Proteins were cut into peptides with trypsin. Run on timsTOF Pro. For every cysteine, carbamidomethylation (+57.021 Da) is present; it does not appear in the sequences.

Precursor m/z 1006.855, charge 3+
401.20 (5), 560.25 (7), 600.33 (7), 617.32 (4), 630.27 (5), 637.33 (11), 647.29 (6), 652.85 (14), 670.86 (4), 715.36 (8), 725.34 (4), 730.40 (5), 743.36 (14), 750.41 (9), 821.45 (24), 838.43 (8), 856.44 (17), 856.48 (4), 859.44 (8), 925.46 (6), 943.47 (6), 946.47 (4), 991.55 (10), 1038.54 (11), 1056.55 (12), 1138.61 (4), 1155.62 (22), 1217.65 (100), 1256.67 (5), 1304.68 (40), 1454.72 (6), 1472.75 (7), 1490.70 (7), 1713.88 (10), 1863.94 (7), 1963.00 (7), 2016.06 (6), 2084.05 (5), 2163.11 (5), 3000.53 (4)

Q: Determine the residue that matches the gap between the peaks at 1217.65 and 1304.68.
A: For a gap of 87.03, the match is serine (S), with residue mass 87.03.

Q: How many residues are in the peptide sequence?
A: Peptide length = 29 residues.

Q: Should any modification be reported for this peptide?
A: No, none to report.

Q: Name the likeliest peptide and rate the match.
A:
1) ASLEGGDIISLVTTDLESPEGLAIDYLAR	secure

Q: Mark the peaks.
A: 637.33: y5; 750.41: y6; 821.45: y7; 991.55: y9; 1217.65: y11; 1304.68: y12; 652.85: y12^2; 1863.94: y17; 1963.00: y18; 1038.54: y19^2; 2163.11: y20; 1138.61: y21^2; 401.20: b4; 630.27: b7; 743.36: b8; 856.44: b9; 943.47: b10; 1056.55: b11; 1155.62: b12; 1256.67: b13; 1472.75: b15; 725.34: b8-H2O; 838.43: b9-H2O; 925.46: b10-H2O; 1454.72: b15-H2O; 715.36: a8